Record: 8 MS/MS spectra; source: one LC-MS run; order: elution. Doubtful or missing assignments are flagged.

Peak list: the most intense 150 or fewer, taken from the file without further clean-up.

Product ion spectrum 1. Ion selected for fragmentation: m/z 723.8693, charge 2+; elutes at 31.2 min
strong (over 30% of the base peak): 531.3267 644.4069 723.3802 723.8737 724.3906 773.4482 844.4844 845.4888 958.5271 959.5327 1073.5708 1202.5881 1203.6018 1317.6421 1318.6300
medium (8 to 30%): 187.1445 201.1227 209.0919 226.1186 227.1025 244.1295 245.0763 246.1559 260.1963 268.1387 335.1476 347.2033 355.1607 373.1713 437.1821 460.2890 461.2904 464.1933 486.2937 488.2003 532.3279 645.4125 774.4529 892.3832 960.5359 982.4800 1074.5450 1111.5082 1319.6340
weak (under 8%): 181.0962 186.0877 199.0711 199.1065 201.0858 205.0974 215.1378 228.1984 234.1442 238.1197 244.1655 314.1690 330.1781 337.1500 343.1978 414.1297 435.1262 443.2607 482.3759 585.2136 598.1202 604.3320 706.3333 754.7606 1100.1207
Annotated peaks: 246.1559 = y2 | 347.2033 = y3 | 460.2890 = y4 | 531.3267 = y5 | 644.4069 = y6 | 773.4482 = y7 | 844.4844 = y8 | 958.5271 = y9 | 1073.5708 = y10 | 1202.5881 = y11 | 1317.6421 = y12 | 244.1295 = b2 | 373.1713 = b3 | 488.2003 = b4 | 330.1781 = y3-17 | 443.2607 = y4-17 | 226.1186 = b2-18 | 227.1025 = b2-17 | 355.1607 = b3-18 | 585.2136 = b5-17 | 186.0877 = internal NA | 187.1445 = internal LT-28 | 201.0858 = internal AE | 215.1378 = internal LT | 245.0763 = internal DE | 314.1690 = internal AEL | 461.2904 = y4 13C | 532.3279 = y5 13C | 645.4125 = y6 13C | 774.4529 = y7 13C | 845.4888 = y8 13C | 959.5327 = y9 13C | 960.5359 = y9 13C2 | 1203.6018 = y11 13C
ID: KDEDNAELALTAR at M+1 (prob. 99%)
Modified residues: none | Theoretical neutral mass: 1444.7158 Da | Explained intensity: 58% | Protein match: Guanine nucleotide-binding protein subunit beta-like protein (LMXM_06_0030, E9AKN1) | Residues: 243-255

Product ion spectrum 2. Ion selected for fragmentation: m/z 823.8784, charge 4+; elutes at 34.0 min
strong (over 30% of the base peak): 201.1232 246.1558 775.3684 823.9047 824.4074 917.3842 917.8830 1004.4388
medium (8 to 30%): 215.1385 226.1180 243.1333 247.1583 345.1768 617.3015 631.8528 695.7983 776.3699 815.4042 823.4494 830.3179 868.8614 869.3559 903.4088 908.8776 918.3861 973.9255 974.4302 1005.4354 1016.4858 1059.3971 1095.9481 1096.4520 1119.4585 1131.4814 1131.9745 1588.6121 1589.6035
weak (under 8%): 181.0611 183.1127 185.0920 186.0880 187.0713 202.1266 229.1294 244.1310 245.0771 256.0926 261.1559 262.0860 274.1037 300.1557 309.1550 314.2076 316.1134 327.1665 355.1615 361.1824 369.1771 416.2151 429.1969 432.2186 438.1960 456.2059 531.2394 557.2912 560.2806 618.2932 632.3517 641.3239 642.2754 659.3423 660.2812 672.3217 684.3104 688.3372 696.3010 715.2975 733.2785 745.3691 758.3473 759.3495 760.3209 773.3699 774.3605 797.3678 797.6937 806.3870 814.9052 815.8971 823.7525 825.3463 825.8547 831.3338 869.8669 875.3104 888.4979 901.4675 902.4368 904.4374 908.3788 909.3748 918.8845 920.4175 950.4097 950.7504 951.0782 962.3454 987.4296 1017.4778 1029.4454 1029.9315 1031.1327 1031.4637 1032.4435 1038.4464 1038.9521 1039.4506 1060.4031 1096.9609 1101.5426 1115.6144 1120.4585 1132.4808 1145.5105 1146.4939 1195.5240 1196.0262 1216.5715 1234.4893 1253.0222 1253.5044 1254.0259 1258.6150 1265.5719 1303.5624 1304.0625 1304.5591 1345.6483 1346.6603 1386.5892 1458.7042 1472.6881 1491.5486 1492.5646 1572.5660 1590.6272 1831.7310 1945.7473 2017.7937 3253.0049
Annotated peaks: 246.1558 = y2 | 361.1824 = y3 | 432.2186 = y4 | 560.2806 = y5 | 617.3015 = y6 | 309.1550 = y6^2 | 688.3372 = y7 | 775.3684 = y8 | 1004.4388 = y11 | 1119.4585 = y12 | 1234.4893 = y13 | 695.7983 = y14^2 | 868.8614 = y18^2 | 917.3842 = y19^2 | 973.9255 = y20^2 | 1038.4464 = y21^2 | 1095.9481 = y22^2 | 1131.4814 = y23^2 | 1195.5240 = y24^2 | 1253.0222 = y25^2 | 1303.5624 = y26^2 | 950.4097 = y29^3 | 1031.1327 = y31^3 | 201.1232 = b2 | 314.2076 = b3 | 902.4368 = b9 | 1345.6483 = b13 | 229.1294 = y2-17 | 758.3473 = y8-17 | 908.3788 = y19-18^2 | 908.8776 = y19-17^2 | 1029.4454 = y21-18^2 | 1029.9315 = y21-17^2 | 183.1127 = b2-18 | 185.0920 = internal PS | 186.0880 = internal GQ | 187.0713 = internal EG | 215.1385 = internal LE-28 | 243.1333 = internal LE | 244.1310 = internal DK | 245.0771 = internal DE | 256.0926 = internal EGS-18 | 274.1037 = internal EGS | 300.1557 = internal LEG | 316.1134 = internal ADE | 327.1665 = internal TDK-18 | 345.1768 = internal TDK | 416.2151 = internal TDKA | 429.1969 = internal ADEL | 202.1266 = b2 13C | 247.1583 = y2 13C | 696.3010 = y14^2 13C | 759.3495 = y8-17 13C | 776.3699 = y8 13C | 869.3559 = y18^2 13C | 909.3748 = y19-17^2 13C | 917.8830 = y19^2 13C | 918.3861 = y19^2 13C2 | 918.8845 = y19^2 13C3 | 950.7504 = y29^3 13C | 951.0782 = y29^3 13C2 | 974.4302 = y20^2 13C | 1005.4354 = y11 13C | 1031.4637 = y31^3 13C | 1038.9521 = y21^2 13C | 1039.4506 = y21^2 13C2 | 1096.4520 = y22^2 13C | 1096.9609 = y22^2 13C2 | 1120.4585 = y12 13C | 1131.9745 = y23^2 13C | 1132.4808 = y23^2 13C2 | 1196.0262 = y24^2 13C | 1304.0625 = y26^2 13C | 1304.5591 = y26^2 13C2 | 1346.6603 = b13 13C
ID: TVLEGSVTDKADELPSSGDRDDGGDSAGQADAR at M+1 (prob. 99%)
Modified residues: none | Theoretical neutral mass: 3290.4771 Da | Explained intensity: 64%

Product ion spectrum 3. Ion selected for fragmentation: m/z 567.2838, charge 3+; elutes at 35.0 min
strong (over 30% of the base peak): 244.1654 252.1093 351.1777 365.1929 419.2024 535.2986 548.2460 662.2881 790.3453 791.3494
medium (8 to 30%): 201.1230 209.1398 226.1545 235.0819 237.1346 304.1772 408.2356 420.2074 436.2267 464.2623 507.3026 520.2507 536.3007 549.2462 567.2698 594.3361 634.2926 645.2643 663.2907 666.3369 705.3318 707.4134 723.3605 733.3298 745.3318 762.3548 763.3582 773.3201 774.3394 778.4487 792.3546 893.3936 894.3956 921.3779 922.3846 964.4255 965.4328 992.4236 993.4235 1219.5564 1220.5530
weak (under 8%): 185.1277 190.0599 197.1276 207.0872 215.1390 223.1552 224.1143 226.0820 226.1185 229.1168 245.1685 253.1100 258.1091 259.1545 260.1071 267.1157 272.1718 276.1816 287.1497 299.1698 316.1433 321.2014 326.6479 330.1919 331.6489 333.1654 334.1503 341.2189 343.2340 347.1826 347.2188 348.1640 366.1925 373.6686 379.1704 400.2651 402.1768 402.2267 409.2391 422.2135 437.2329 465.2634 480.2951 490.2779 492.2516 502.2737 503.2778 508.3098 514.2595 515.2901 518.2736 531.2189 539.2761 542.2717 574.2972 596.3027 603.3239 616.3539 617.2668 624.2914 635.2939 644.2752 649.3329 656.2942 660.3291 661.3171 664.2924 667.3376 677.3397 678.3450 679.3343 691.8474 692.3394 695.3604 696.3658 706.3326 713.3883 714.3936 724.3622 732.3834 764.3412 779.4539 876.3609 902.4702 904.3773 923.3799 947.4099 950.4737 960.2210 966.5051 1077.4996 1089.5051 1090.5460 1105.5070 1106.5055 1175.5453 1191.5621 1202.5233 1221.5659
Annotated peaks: 244.1654 = y2 | 343.2340 = y3 | 480.2951 = y4 | 594.3361 = y5 | 707.4134 = y6 | 778.4487 = y7 | 966.5051 = y9 | 304.1772 = b2 | 419.2024 = b3 | 548.2460 = b4 | 662.2881 = b5 | 331.6489 = b5^2 | 733.3298 = b6 | 790.3453 = b7 | 921.3779 = b8 | 992.4236 = b9 | 1105.5070 = b10 | 1219.5564 = b11 | 226.1545 = y2-18 | 287.1497 = b2-17 | 402.1768 = b3-17 | 531.2189 = b4-17 | 644.2752 = b5-18 | 645.2643 = b5-17 | 773.3201 = b7-17 | 1202.5233 = b11-17 | 276.1816 = a2 | 520.2507 = a4 | 634.2926 = a5 | 705.3318 = a6 | 762.3548 = a7 | 893.3936 = a8 | 964.4255 = a9 | 1191.5621 = a11 | 185.1277 = internal AL | 197.1276 = internal VP | 209.1398 = internal HV-28 | 224.1143 = internal NH-28 | 237.1346 = internal HV | 252.1093 = internal NH | 260.1071 = internal AGM | 299.1698 = internal ALN | 351.1777 = internal NHV | 365.1929 = internal LNH | 436.2267 = internal ALNH | 464.2623 = internal LNHV | 245.1685 = y2 13C | 253.1100 = internal NH 13C | 366.1925 = internal LNH 13C | 420.2074 = b3 13C | 437.2329 = internal ALNH 13C | 465.2634 = internal LNHV 13C | 549.2462 = b4 13C | 635.2939 = a5 13C | 663.2907 = b5 13C | 664.2924 = b5 13C2 | 706.3326 = a6 13C | 763.3582 = a7 13C | 779.4539 = y7 13C | 791.3494 = b7 13C | 792.3546 = b7 13C2 | 894.3956 = a8 13C | 922.3846 = b8 13C | 923.3799 = b8 13C2 | 965.4328 = a9 13C | 993.4235 = b9 13C | 1106.5055 = b10 13C | 1220.5530 = b11 13C | 1221.5659 = b11 13C2
ID: RFDENAGMALNHVPK at M+1 (prob. 99%)
Modified residues: none | Theoretical neutral mass: 1697.8308 Da | Explained intensity: 74% | Protein match: MIF4G domain-containing protein (LMXM_36_6060, E9AU41) | Residues: 279-293

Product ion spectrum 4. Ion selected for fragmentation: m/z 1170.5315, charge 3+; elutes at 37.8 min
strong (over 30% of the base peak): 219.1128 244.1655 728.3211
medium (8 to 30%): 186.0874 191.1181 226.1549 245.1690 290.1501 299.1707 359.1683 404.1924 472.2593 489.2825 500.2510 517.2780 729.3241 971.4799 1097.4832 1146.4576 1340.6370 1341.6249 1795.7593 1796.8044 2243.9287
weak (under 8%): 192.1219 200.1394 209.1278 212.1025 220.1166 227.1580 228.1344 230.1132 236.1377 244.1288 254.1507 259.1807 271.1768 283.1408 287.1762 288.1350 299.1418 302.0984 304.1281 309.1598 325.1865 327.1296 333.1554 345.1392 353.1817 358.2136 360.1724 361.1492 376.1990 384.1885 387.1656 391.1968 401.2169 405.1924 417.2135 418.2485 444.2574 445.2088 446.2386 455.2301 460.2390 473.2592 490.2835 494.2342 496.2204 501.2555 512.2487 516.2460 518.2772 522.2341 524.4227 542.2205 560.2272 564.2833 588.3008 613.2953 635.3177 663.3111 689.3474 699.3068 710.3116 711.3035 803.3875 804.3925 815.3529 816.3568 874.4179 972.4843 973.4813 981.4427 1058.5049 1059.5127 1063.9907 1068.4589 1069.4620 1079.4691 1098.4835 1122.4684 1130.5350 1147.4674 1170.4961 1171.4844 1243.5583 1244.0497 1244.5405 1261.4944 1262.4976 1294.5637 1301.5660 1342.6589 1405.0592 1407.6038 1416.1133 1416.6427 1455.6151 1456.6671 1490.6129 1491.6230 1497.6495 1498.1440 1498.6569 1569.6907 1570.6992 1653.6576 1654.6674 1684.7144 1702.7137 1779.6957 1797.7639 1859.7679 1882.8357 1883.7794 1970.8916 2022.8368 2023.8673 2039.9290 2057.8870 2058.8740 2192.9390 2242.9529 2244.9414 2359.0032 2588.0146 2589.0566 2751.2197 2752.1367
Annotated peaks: 244.1655 = y2 | 460.2390 = y4 | 588.3008 = y5 | 689.3474 = y6 | 803.3875 = y8 | 874.4179 = y9 | 971.4799 = y10 | 1058.5049 = y11 | 1341.6249 = y14 | 1456.6671 = y15 | 2039.9290 = y20 | 1063.9907 = y21^2 | 219.1128 = b2 | 290.1501 = b3 | 404.1924 = b4 | 517.2780 = b5 | 226.1549 = y2-18 | 1796.8044 = y18-17 | 387.1656 = b4-17 | 500.2510 = b5-17 | 663.3111 = b6-17 | 191.1181 = a2 | 376.1990 = a4 | 489.2825 = a5 | 186.0874 = internal AN | 200.1394 = internal NI-28 | 212.1025 = internal TQ-18 | 228.1344 = internal NI | 230.1132 = internal TQ | 283.1408 = internal PAGG | 299.1707 = internal ANI | 327.1296 = internal QTD-18 | 333.1554 = internal FAN | 345.1392 = internal QTD | 359.1683 = internal SRD | 384.1885 = internal PAGGT | 391.1968 = internal NIY | 446.2386 = internal FANI | 512.2487 = internal PAGGTQ | 699.3068 = internal PENSRD | 192.1219 = a2 13C | 220.1166 = b2 13C | 227.1580 = y2-18 13C | 245.1690 = y2 13C | 360.1724 = internal SRD 13C | 405.1924 = b4 13C | 490.2835 = a5 13C | 501.2555 = b5-17 13C | 518.2772 = b5 13C | 804.3925 = y8 13C | 972.4843 = y10 13C | 973.4813 = y10 13C2 | 1059.5127 = y11 13C
ID: AFANIYGTANGESSSPENSRDPN[Deamidated]ASPAGGTQTDPK (prob. 70%); else AFANIYGTANGESSSPEN[Deamidated]SRDPNASPAGGTQTDPK (prob. 5%); else AFANIYGTAN[Deamidated]GESSSPENSRDPNASPAGGTQTDPK (prob. 5%); else something else (prob. 20%)

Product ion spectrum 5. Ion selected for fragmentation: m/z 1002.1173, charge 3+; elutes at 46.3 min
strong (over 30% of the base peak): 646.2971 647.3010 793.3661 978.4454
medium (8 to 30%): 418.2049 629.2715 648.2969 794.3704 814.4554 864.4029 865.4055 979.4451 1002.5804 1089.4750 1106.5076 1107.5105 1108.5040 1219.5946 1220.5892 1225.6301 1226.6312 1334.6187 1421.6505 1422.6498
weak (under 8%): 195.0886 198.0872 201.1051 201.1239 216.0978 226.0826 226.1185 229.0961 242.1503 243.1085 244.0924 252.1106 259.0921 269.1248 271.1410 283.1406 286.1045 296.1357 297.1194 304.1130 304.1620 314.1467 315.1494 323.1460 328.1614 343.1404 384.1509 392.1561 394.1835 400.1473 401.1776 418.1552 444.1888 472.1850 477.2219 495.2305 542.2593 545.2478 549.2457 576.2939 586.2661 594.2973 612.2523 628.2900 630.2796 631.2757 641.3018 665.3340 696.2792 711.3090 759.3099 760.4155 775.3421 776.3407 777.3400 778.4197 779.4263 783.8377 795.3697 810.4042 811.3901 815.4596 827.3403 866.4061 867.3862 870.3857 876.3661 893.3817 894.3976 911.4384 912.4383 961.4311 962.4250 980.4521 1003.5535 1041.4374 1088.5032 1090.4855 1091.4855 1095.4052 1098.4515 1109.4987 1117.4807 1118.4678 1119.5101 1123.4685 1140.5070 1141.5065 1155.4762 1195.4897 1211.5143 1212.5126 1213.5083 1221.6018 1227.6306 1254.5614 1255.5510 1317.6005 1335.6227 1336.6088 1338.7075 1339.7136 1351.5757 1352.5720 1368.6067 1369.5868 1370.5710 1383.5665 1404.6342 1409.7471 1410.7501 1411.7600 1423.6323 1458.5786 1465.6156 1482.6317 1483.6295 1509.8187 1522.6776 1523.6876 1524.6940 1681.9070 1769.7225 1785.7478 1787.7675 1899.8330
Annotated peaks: 304.1620 = y2 | 418.2049 = y3 | 549.2457 = y4 | 646.2971 = y5 | 793.3661 = y6 | 864.4029 = y7 | 978.4454 = y8 | 1106.5076 = y9 | 1219.5946 = y10 | 1334.6187 = y11 | 1421.6505 = y12 | 271.1410 = b3 | 328.1614 = b4 | 911.4384 = b9 | 1140.5070 = b12 | 1254.5614 = b13 | 1368.6067 = b14 | 1482.6317 = b15 | 1785.7478 = b18 | 893.3817 = b18^2 | 401.1776 = y3-17 | 628.2900 = y5-18 | 629.2715 = y5-17 | 776.3407 = y6-17 | 961.4311 = y8-17 | 1088.5032 = y9-18 | 1089.4750 = y9-17 | 545.2478 = y9-17^2 | 1317.6005 = y11-17 | 1404.6342 = y12-17 | 867.3862 = y15-17^2 | 1123.4685 = b12-17 | 1351.5757 = b14-17 | 1465.6156 = b15-17 | 783.8377 = b16-17^2 | 827.3403 = b17-17^2 | 198.0872 = internal NT-18 | 216.0978 = internal NT | 226.0826 = internal NE-18 | 242.1503 = internal IQ | 243.1085 = internal QN | 244.0924 = internal NE | 269.1248 = internal NGP | 286.1045 = internal TSD-18 | 296.1357 = internal HTG | 304.1130 = internal TSD | 314.1467 = internal QNA | 418.1552 = internal NTSD | 472.1850 = internal PMNE | 641.3018 = internal PTFHTG | 315.1494 = internal QNA 13C | 630.2796 = y5-17 13C | 647.3010 = y5 13C | 777.3400 = y6-17 13C | 794.3704 = y6 13C | 795.3697 = y6 13C2 | 865.4055 = y7 13C | 866.4061 = y7 13C2 | 912.4383 = b9 13C | 979.4451 = y8 13C | 980.4521 = y8 13C2 | 1090.4855 = y9-17 13C | 1091.4855 = y9-17 13C2 | 1107.5105 = y9 13C | 1108.5040 = y9 13C2 | 1109.4987 = y9 13C3 | 1141.5065 = b12 13C | 1220.5892 = y10 13C | 1221.6018 = y10 13C2 | 1335.6227 = y11 13C | 1352.5720 = b14-17 13C | 1422.6498 = y12 13C | 1483.6295 = b15 13C
ID: VGNGPTFHTGGDNNNTSDIQNAFPMNER (prob. 99%)
Modified residues: none | Theoretical neutral mass: 3003.3166 Da | Precursor error: +4.5 ppm | Explained intensity: 67% | Protein match: Uncharacterized protein (LMXM_25_2090, E9AXU1) | Residues: 18-45

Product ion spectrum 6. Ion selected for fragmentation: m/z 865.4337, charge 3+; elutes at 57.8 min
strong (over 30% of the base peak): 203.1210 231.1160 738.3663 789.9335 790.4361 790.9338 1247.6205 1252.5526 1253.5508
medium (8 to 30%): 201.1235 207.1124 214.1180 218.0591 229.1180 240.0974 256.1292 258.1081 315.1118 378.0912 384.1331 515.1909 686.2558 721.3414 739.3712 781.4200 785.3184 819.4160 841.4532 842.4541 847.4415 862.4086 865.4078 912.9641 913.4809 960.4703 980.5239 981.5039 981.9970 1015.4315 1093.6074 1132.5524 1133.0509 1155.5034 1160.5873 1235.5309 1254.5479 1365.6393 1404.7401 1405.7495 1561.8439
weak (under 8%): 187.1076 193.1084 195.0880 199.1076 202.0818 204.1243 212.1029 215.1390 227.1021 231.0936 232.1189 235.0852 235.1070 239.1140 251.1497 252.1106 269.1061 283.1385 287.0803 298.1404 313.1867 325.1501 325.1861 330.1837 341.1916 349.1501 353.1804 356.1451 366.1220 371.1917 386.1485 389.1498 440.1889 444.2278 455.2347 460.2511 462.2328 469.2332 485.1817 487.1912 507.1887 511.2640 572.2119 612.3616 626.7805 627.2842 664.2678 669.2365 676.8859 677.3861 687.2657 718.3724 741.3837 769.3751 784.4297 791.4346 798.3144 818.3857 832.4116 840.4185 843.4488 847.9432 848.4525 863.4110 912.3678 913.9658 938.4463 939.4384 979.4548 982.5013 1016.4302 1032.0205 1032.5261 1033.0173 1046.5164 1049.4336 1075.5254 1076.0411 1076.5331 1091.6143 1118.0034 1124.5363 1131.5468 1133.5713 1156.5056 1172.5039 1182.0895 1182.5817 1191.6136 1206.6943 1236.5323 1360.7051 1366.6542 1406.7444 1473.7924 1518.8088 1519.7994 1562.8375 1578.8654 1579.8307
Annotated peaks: 460.2511 = y4 | 784.4297 = y7 | 841.4532 = y8 | 612.3616 = y11^2 | 676.8859 = y12^2 | 1578.8654 = y14 | 789.9335 = y14^2 | 847.4415 = y15^2 | 912.9641 = y16^2 | 981.5039 = y17^2 | 1032.0205 = y18^2 | 1075.5254 = y19^2 | 1132.5524 = y20^2 | 1182.0895 = y21^2 | 231.1160 = b2 | 330.1837 = b3 | 444.2278 = b4 | 1015.4315 = b9 | 980.5239 = y9-17 | 1093.6074 = y10-17 | 1206.6943 = y11-17 | 1561.8439 = y14-17 | 781.4200 = y14-17^2 | 203.1210 = a2 | 313.1867 = internal VVN | 325.1861 = internal PNL | 356.1451 = internal PEE | 384.1331 = internal HMD | 440.1889 = internal NSTH | 485.1817 = internal THMD | 204.1243 = a2 13C | 232.1189 = b2 13C | 677.3861 = y12^2 13C | 790.4361 = y14^2 13C | 790.9338 = y14^2 13C2 | 791.4346 = y14^2 13C3 | 842.4541 = y8 13C | 847.9432 = y15^2 13C | 848.4525 = y15^2 13C2 | 981.9970 = y17^2 13C | 982.5013 = y17^2 13C2 | 1016.4302 = b9 13C | 1032.5261 = y18^2 13C | 1133.0509 = y20^2 13C | 1182.5817 = y21^2 13C | 1562.8375 = y14-17 13C
ID: MVVNSTHMDPEELLRGPNLAVDR at M+1 (prob. 99%)
Modified residues: none | Theoretical neutral mass: 2592.2788 Da | Explained intensity: 45% | Protein match: Dynein heavy chain (LMXM_28_0610, E9AZM2) | Residues: 330-352

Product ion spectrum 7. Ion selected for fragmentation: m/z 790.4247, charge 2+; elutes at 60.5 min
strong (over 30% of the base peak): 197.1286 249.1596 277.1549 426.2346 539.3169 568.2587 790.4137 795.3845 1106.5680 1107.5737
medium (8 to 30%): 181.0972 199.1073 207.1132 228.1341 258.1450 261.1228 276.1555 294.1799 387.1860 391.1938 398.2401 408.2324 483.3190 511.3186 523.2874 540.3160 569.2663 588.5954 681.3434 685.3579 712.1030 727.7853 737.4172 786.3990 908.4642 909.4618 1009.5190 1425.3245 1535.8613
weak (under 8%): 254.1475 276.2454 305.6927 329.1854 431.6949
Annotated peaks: 276.1555 = y2 | 568.2587 = y4 | 681.3434 = y5 | 795.3845 = y6 | 908.4642 = y7 | 1009.5190 = y8 | 1106.5680 = y9 | 277.1549 = b2 | 258.1450 = y2-18 | 387.1860 = y3-18 | 249.1596 = a2 | 181.0972 = internal PT-18 | 197.1286 = internal PV | 199.1073 = internal PT | 228.1341 = internal LN | 261.1228 = internal YP | 294.1799 = internal PVP | 391.1938 = internal NIY | 426.2346 = internal PTLN | 539.3169 = internal PTLNI | 540.3160 = internal PTLNI 13C | 569.2663 = y4 13C | 909.4618 = y7 13C | 1107.5737 = y9 13C
ID: IYPVPTLNIYEEK at M+1 (prob. 99%)
Modified residues: none | Theoretical neutral mass: 1577.8341 Da | Explained intensity: 79% | Protein match: Malate dehydrogenase (LMXM_33_0140, E9B4I1) | Residues: 282-294

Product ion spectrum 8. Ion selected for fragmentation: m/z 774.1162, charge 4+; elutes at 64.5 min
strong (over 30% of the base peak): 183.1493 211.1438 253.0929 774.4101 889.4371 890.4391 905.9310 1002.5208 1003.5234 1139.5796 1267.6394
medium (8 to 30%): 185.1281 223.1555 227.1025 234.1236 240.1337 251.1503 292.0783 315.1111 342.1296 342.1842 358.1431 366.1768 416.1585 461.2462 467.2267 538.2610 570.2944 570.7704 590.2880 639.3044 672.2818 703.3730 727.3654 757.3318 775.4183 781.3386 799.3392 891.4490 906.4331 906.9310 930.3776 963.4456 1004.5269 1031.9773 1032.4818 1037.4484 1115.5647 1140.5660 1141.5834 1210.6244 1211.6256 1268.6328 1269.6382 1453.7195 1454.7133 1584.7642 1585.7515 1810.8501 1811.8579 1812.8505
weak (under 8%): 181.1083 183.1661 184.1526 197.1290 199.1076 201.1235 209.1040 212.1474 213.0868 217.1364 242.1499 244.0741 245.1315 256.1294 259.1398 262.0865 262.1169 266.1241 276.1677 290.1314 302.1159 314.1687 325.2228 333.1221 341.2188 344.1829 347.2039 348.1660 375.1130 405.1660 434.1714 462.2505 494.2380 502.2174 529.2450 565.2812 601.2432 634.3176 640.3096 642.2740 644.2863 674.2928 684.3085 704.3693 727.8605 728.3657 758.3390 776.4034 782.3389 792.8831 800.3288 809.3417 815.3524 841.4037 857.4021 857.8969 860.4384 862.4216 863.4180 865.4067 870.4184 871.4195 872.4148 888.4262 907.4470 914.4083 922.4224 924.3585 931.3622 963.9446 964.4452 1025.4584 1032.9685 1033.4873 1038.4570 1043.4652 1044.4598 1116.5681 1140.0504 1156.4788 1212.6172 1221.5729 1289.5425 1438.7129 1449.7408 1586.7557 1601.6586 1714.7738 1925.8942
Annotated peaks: 276.1677 = y2 | 347.2039 = y3 | 461.2462 = y4 | 590.2880 = y5 | 703.3730 = y6 | 889.4371 = y8 | 1002.5208 = y9 | 1139.5796 = y10 | 570.2944 = y10^2 | 1210.6244 = y11 | 1267.6394 = y12 | 634.3176 = y12^2 | 1453.7195 = y13 | 727.3654 = y13^2 | 1584.7642 = y14 | 792.8831 = y14^2 | 857.4021 = y15^2 | 1810.8501 = y16 | 905.9310 = y16^2 | 1925.8942 = y17 | 963.4456 = y17^2 | 1031.9773 = y18^2 | 240.1337 = b3 | 644.2863 = b6 | 259.1398 = y2-17 | 872.4148 = y8-17 | 181.1083 = internal AH-28 | 183.1493 = internal PL-28 | 185.1281 = internal AL | 199.1076 = internal PE-28 | 209.1040 = internal AH | 211.1438 = internal PL | 213.0868 = internal DP | 217.1364 = internal LM-28 | 223.1555 = internal LH-28 | 227.1025 = internal PE | 244.0741 = internal C[Carbamidomethyl]T-18 | 245.1315 = internal LM | 251.1503 = internal LH | 253.0929 = internal HD | 262.0865 = internal C[Carbamidomethyl]T | 266.1241 = internal GAH | 292.0783 = internal MC[Carbamidomethyl] | 314.1687 = internal ALE | 315.1111 = internal C[Carbamidomethyl]TA-18 | 333.1221 = internal C[Carbamidomethyl]TA | 342.1296 = internal DPE | 342.1842 = internal PLM | 358.1431 = internal PEM | 366.1768 = internal LHD | 434.1714 = internal C[Carbamidomethyl]TAT | 467.2267 = internal TLHD | 502.2174 = internal PLMC[Carbamidomethyl] | 601.2432 = internal PEMWG | 672.2818 = internal PEMWGA | 184.1526 = internal PL-28 13C | 212.1474 = internal PL 13C | 462.2505 = y4 13C | 727.8605 = y13^2 13C | 728.3657 = y13^2 13C2 | 857.8969 = y15^2 13C | 890.4391 = y8 13C | 891.4490 = y8 13C2 | 906.4331 = y16^2 13C | 906.9310 = y16^2 13C2 | 963.9446 = y17^2 13C | 964.4452 = y17^2 13C2 | 1003.5234 = y9 13C | 1004.5269 = y9 13C2 | 1032.4818 = y18^2 13C | 1211.6256 = y11 13C | 1268.6328 = y12 13C | 1269.6382 = y12 13C2 | 1454.7133 = y13 13C | 1811.8579 = y16 13C | 1812.8505 = y16 13C2
ID: AAPLMC[Carbamidomethyl]TATLHDPEMWGAHLDALENATR at M+1 (prob. 99%)
Modified residues: carbamidomethylation on C6 | Theoretical neutral mass: 3091.4314 Da | Explained intensity: 70% | Protein match: DUF4139 domain-containing protein (LMXM_08_29_2100, E9ALL3) | Residues: 184-211

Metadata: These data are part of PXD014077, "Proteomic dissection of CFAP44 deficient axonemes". Sample origin: Leishmania mexicana MHOM/GT/2001/U1103. Sample details: strain: MHOM/GT/2001/U1103 Cas9 T7; material: flagellar skeletons (axonemes) of promastigotes; genotype: parental (Cas9 T7); extract: detergent- and salt-insoluble flagellar skeleton fraction. Proteins were subjected to digestion with trypsin. Fragmentation by HCD; spectra measured on Q Exactive.